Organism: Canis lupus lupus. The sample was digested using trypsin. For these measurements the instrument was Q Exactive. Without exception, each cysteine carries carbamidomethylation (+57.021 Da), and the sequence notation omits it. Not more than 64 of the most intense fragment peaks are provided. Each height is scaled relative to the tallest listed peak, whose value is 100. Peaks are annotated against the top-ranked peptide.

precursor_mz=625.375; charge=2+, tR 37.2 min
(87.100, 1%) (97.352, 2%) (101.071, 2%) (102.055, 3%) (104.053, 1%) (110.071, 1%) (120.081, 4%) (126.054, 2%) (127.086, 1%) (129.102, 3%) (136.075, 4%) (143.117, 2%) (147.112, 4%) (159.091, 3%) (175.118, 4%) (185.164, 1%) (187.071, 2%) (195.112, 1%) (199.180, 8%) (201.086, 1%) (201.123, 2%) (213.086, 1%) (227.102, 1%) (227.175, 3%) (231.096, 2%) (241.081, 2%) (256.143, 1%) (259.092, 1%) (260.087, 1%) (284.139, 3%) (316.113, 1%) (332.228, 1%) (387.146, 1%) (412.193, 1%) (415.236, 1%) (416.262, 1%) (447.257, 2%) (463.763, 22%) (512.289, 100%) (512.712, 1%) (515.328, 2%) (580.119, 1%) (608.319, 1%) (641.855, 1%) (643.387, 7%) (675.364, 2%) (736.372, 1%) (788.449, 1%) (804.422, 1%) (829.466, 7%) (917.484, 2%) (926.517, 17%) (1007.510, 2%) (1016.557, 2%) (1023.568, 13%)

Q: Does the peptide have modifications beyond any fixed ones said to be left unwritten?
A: No, none.

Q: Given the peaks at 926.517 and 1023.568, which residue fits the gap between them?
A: A residue mass of 97.053, that of proline (P), matches the observed gap of 97.051.

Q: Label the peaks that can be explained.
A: 175.118: y1 +R | 416.262: y3 +QI | 515.328: y4 +V | 643.387: y5 +Q | 829.466: y6 +W | 415.236: y6 2+ | 926.517: y7 +P | 463.763: y7 2+ | 1023.568: y8 +P | 512.289: y8 2+ | 227.175: b2 +LL | 199.180: a2 | 195.112: int(PP) | 256.143: int(PW-CO) | 284.139: int(PW) | 608.319: int(PPWQV) | 736.372: int(PPWQVQ) | 101.071: Q immonium | 159.091: W immonium

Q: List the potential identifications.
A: LLPPWQVQIR
Reliability: 99%

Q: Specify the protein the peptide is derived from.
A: V-type proton ATPase subunit a (TCIRG1, A0A8C0S1E8), residues 319 to 328.

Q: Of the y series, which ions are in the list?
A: y1, y3, y4, y5, y6, y7 and y8.

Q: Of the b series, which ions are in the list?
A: b2.